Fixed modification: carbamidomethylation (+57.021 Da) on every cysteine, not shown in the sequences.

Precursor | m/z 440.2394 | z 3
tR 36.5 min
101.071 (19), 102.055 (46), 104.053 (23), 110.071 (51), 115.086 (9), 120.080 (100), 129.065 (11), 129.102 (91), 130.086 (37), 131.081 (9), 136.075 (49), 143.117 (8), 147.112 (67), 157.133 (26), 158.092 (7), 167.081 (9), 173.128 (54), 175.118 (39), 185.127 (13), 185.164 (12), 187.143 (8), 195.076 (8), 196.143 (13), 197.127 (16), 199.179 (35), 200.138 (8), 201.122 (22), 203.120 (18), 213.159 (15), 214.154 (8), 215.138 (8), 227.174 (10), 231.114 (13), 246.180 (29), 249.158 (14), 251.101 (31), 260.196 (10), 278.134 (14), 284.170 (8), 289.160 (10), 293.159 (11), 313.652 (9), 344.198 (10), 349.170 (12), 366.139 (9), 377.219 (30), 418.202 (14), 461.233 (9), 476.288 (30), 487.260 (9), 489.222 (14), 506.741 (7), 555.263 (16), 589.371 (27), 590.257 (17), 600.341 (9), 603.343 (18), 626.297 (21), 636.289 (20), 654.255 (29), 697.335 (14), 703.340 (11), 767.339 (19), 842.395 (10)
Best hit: AKDEQSALVMVK (0.99)
Molecular formula: C56H99N15O19S
Calculated mass: 1317.6962 Da
Error: +0.1 ppm
Backbone bonds with an ion: 6 of 11
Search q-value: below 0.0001
Protein: Spectrin beta chain (SPTBN2, A0A671YL46)
Location: 1623-1634
Taxon: Sparus aurata
Observed mass: 1317.696 Da
Residues whose order the peaks leave open: A1-K2, D3-A7
Peak labels: 147.112 is y(1), 246.180 is y(2), 377.219 is y(3), 476.288 is y(4), 589.371 is y(5), 200.138 is b(2), 129.102 is y(1)-H2O, 130.086 is y(1)-NH3, 101.071 is immonium Q, 102.055 is immonium E, 104.053 is immonium M

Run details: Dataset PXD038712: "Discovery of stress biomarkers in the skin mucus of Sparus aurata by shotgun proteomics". Derived from Sparus aurata. The sample: material: skin mucus; treatment: hypoxia. Protein cleavage by trypsin. Tandem mass spectra were obtained on Q Exactive.